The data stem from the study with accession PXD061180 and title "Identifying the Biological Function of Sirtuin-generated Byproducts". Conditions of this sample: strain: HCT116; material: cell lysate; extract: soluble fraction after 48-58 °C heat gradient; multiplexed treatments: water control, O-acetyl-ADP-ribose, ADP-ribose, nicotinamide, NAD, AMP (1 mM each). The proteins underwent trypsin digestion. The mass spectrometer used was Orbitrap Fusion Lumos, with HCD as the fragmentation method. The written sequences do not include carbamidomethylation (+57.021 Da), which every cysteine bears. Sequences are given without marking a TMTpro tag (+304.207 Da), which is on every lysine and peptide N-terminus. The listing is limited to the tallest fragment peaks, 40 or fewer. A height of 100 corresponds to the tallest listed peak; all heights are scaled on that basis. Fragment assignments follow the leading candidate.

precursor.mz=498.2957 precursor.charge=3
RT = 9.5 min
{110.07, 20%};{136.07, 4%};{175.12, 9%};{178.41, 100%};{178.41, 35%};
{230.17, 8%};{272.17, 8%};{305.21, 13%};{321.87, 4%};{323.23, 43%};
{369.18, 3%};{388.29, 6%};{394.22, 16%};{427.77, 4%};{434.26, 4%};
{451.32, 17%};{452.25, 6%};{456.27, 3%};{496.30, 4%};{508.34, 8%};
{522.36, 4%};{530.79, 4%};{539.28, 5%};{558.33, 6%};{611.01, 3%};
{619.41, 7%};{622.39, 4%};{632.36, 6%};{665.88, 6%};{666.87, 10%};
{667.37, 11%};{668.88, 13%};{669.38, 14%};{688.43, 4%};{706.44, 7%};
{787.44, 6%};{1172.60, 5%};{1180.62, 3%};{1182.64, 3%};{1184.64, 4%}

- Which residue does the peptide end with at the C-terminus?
  Lysine, K.

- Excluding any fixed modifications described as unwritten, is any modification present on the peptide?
  No, none.

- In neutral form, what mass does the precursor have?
  A neutral mass of 1491.865 Da follows from (m/z − 1.00728) × 3.

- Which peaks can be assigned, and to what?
  451.32 [y1] | 394.22 [b4++] | 305.21 [intact tag] | 706.44 [y4] | 619.41 [y3] | 558.33 [b2-NH3] | 787.44 [b4] | 688.43 [y4-H2O] | 522.36 [y2]

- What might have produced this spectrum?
  RNPDSPAK
Certainty: 98%

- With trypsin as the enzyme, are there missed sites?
  1, located after R1.

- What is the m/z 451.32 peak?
  What appears at m/z 451.32 is y1, namely the last residue (K), charge 1+.

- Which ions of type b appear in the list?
  b4.

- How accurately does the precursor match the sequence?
  That is an error of -0.1 ppm, since the calculated m/z is 498.2958.